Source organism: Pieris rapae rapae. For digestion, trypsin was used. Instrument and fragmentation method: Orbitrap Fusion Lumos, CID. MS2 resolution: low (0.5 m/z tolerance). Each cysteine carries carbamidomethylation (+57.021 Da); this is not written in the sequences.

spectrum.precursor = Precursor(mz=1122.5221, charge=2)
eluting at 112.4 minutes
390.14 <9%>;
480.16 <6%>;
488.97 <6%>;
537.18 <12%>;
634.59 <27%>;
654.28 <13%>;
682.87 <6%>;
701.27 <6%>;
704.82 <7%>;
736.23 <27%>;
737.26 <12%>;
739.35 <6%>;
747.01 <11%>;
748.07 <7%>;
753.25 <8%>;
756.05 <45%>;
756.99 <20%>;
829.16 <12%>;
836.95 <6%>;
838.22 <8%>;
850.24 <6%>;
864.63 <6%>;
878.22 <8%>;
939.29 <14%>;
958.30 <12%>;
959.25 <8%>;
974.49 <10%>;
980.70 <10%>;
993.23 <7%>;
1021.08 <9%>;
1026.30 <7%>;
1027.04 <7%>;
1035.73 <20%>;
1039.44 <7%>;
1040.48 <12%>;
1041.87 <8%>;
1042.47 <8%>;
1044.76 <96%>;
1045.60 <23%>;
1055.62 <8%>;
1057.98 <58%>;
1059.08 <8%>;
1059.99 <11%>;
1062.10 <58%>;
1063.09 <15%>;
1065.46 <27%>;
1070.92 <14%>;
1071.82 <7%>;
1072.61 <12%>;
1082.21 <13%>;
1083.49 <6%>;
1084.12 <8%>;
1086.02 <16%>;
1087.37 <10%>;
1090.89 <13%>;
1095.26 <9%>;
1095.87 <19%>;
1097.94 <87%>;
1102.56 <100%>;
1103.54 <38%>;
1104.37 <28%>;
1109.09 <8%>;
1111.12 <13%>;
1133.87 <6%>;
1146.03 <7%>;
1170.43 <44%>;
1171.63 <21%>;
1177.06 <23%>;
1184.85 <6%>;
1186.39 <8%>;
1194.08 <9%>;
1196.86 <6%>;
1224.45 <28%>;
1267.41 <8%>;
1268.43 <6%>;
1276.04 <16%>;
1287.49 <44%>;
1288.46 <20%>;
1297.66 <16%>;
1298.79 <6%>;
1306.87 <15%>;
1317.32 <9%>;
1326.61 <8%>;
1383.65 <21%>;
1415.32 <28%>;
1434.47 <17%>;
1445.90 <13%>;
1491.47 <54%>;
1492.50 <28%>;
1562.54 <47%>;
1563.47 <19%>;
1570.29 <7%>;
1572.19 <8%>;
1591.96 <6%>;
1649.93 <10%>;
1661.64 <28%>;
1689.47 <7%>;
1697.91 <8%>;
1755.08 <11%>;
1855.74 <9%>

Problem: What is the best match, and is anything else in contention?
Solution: GVPDDVVAGFDTLEEYFQSR, very high

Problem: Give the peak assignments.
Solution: y(3) (390.14), y(4) (537.18), y(6) (829.16), y(7) (958.30), y(10) (1287.49), y(11) (1434.47), y(12) (1491.47), y(13) (1562.54), y(14) (1661.64), y(18)++ (1044.76), b(8) (753.25), b(10)-H2O (939.29), b(16)-H2O (1689.47), a(7) (654.28), y(7) isotope (959.25), y(10) isotope (1288.46), y(12) isotope (1492.50), y(13) isotope (1563.47)

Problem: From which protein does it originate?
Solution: Galactose mutarotase (PIBRA_LOCUS14188, A0A9P0TZW6, Pieris brassicae), residues 119 to 138; the same sequence is also encoded elsewhere (other genes: 1).

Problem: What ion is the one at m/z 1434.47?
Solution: Ion y(11) is the peak at m/z 1434.47: the last 11 residues (FDTLEEYFQSR), charge 1+.